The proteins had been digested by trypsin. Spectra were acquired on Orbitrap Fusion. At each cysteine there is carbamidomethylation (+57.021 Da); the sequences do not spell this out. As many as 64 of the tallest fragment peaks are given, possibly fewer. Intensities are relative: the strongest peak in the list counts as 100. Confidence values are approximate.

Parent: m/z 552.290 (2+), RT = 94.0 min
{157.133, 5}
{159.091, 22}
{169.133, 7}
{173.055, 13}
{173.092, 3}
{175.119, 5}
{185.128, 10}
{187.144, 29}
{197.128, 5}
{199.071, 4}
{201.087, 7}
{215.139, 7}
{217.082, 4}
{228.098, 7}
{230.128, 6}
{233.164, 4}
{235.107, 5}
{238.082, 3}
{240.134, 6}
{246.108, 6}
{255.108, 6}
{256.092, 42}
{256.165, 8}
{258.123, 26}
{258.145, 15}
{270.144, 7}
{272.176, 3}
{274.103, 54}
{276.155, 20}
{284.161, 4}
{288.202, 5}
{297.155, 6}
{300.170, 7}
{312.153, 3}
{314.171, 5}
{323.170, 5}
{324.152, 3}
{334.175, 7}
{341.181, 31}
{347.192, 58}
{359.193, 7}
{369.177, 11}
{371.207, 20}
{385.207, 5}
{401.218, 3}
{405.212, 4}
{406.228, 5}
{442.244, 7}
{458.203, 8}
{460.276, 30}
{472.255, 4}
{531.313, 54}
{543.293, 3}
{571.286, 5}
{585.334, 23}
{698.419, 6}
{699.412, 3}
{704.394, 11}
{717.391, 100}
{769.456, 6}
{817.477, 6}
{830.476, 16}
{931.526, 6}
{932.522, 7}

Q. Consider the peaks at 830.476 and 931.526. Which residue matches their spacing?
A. It works out to 101.050, which fits threonine (T) (residue mass 101.048).

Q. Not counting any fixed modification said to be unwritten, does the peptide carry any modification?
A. No modifications to list.

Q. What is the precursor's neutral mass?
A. It is 1102.565 Da, since (m/z − 1.00728) × 2 gives that value.

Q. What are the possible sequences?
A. GDTLWAIAEK (confident, 99%)

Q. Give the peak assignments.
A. {"157.133": "internal-AI-CO", "159.091": "immonium W", "173.055": "b(2)", "173.092": "internal-AE-CO", "185.128": "internal-AI", "187.144": "internal-TL-CO", "197.128": "internal-TL-H2O", "199.071": "internal-DT-H2O", "201.087": "internal-AE", "215.139": "internal-TL", "217.082": "internal-DT", "230.128": "internal-WA-CO", "246.108": "a(3)", "256.092": "b(3)-H2O", "256.165": "internal-AIA", "258.123": "internal-WA", "258.145": "y(2)-H2O", "272.176": "internal-LW-CO", "274.103": "b(3)", "276.155": "y(2)", "300.170": "internal-LW", "314.171": "internal-IAE", "347.192": "y(3)", "369.177": "b(4)-H2O", "371.207": "internal-LWA", "385.207": "internal-AIAE", "401.218": "internal-TLW", "442.244": "internal-WAIA", "460.276": "y(4)", "472.255": "internal-TLWA", "531.313": "y(5)", "717.391": "y(6)", "830.476": "y(7)", "931.526": "y(8)"}
Likely co-fragmented peptide: GIYALPAELR (2+, m/z 551.82): y(1) 175.119, y(2) 288.202, b(3) 334.175, b(4) 405.212, y(5) 585.334, y(6) 698.419, y(7) 769.456, y(8) 932.522